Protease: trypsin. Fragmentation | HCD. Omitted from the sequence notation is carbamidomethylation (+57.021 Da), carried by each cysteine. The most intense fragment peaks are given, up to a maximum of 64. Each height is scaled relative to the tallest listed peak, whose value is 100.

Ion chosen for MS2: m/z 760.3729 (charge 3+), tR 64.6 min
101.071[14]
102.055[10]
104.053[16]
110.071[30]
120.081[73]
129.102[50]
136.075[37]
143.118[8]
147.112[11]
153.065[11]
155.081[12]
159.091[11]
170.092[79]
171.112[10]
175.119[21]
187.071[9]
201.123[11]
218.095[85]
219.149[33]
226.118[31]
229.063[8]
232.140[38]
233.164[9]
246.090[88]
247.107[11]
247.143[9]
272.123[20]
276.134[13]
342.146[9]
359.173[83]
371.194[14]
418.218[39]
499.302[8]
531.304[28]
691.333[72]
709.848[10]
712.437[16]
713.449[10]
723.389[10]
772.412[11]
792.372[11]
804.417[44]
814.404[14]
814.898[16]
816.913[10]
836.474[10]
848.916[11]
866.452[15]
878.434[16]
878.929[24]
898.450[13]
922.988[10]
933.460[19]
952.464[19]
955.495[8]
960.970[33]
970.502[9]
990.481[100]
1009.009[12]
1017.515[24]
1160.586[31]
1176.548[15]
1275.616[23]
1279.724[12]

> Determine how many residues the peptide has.
Length: 19 residues.

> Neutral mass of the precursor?
Using (m/z − 1.00728) × 3, the mass is 2278.097 Da.

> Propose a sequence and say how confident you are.
#1 NMLFQQNKDGIGEICLWGR - firm

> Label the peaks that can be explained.
101.07 -> imm Q | 102.06 -> imm E | 104.05 -> imm M | 120.08 -> imm F | 143.12 -> int(GI-CO) | 159.09 -> imm W | 171.11 -> int(GI) | 175.12 -> y1 | 187.07 -> int(GE) | 218.10 -> a2 | 229.06 -> b2-NH3 | 232.14 -> y2 | 246.09 -> b2 | 276.13 -> int(FQ) | 342.15 -> b3-NH3 | 359.17 -> b3 | 418.22 -> y3 | 531.30 -> y4 | 691.33 -> y5 | 804.42 -> y6 | 814.40 -> y14-H2O++ | 814.90 -> y14-NH3++ | 878.43 -> y15-H2O++ | 878.93 -> y15-NH3++ | 933.46 -> y7 | 952.46 -> y16-NH3++ | 960.97 -> y16++ | 990.48 -> y8 | 1009.01 -> y17-NH3++ | 1017.52 -> y17++ | 1160.59 -> y10 | 1176.55 -> b10 | 1275.62 -> y11

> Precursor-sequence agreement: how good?
Taking 760.3735 as the calculated m/z, the error equals -0.8 ppm.

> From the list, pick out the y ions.
y1, y2, y3, y4, y5, y6, y7, y8, y10, y11, y16 and y17.